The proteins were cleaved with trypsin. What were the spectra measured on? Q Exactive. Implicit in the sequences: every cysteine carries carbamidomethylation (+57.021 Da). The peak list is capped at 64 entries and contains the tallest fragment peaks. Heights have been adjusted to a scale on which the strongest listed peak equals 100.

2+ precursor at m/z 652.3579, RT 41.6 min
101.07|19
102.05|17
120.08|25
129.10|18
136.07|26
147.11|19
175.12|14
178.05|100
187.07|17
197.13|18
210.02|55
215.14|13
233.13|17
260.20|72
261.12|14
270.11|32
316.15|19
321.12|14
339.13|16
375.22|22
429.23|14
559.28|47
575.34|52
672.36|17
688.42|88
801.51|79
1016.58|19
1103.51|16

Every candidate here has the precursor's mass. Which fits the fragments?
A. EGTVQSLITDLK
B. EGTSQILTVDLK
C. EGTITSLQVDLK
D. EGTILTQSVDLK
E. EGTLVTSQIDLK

The answer is B.

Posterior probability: 0.99
Labelled peaks: imm(Q) (101.07); a1 (102.05); y1-18 (129.10); y1 (147.11); b2 (187.07); internal-LT-18 (197.13); internal-LT (215.14); y2 (260.20); b3-18 (270.11); internal-TVD (316.15); y3 (375.22); internal-LTVD (429.23); y5 (575.34); y6 (688.42); y7 (801.51)